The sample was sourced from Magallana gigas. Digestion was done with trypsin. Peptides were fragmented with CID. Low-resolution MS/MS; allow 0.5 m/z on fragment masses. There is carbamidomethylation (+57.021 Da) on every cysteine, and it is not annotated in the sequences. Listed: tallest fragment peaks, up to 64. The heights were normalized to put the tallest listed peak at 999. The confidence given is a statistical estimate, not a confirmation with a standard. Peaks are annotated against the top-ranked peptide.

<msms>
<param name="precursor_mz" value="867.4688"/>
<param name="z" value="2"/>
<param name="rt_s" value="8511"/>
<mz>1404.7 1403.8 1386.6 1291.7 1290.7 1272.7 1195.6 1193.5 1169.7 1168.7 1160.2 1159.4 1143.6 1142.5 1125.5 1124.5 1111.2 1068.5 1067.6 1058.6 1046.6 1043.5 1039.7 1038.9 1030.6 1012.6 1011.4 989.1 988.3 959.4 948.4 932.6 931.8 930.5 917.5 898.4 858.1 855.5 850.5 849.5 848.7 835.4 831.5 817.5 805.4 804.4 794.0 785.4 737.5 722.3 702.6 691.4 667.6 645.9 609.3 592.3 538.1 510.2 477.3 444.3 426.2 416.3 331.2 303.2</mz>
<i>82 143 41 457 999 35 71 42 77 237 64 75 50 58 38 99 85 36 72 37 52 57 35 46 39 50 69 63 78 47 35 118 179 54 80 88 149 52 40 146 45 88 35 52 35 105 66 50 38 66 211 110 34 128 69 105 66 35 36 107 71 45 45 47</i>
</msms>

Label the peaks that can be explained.
y4+ 477.3
y5+ 592.3
y6+ 691.4
y7+ 804.4
y8+ 917.5
y9+ 1046.6
y11+ 1290.7
y11++ 645.9
y12+ 1403.8
y12++ 702.6
b5+ 444.3
b8+ 817.5
b9+ 930.5
b10+ 1043.5
b11+ 1142.5
y11-H2O+ 1272.7
b5-H2O+ 426.2
b11-H2O+ 1124.5
a4+ 303.2
a5+ 416.3
y7+ iso1 805.4
b11-H2O+ iso1 1125.5
b11+ iso1 1143.6
y11+ iso1 1291.7
y12+ iso1 1404.7

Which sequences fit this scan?
1. SSGVLPFELIVDQTTK	near certain, 99%

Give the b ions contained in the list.
b5, b8, b9, b10 and b11.

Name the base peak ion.
m/z 1290.7 corresponds to y11+, i.e. the last 11 residues (PFELIVDQTTK), charge 1+.